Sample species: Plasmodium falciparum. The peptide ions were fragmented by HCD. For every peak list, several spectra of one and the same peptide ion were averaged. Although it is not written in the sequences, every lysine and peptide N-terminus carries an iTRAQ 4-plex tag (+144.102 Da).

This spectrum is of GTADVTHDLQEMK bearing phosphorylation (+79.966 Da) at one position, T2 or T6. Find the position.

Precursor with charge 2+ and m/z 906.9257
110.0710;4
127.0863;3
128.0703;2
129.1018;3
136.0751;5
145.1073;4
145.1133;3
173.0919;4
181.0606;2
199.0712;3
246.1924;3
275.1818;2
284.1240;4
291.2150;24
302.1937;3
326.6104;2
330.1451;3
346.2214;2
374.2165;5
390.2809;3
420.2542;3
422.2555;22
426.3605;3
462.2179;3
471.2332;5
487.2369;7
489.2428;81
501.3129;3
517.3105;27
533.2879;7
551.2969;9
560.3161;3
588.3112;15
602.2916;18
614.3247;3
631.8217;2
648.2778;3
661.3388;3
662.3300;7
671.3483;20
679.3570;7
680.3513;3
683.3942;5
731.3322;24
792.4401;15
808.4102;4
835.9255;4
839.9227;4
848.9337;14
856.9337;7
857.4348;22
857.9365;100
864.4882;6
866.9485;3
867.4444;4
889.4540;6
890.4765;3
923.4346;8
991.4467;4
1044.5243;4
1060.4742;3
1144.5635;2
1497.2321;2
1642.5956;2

What is seen for b3 at 374.2165, b4 at 489.2428 and b5 at 588.3112 fits T6 and does not fit T2. GTADVT[Phospho]HDLQEMK, with T6 as the site.

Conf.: 99%
Assigned peaks: 110.0710 [immonium H], 145.1073 [intact tag], 173.0919 [internal TA], 275.1818 [a2], 291.2150 [y1], 346.2214 [a3], 374.2165 [b3], 422.2555 [y2], 462.2179 [b8-H3PO4++], 471.2332 [b4-H2O], 489.2428 [b4], 533.2879 [y3-H2O], 551.2969 [y3], 560.3161 [a5], 588.3112 [b5], 661.3388 [y4-H2O], 662.3300 [y4-NH3], 671.3483 [b6-H3PO4], 679.3570 [y4], 680.3513 [y4 13C], 792.4401 [y5], 808.4102 [b7-H3PO4], 857.9365 [parent-H3PO4++], 889.4540 [y6-H2O], 923.4346 [b8-H3PO4], 1044.5243 [y7]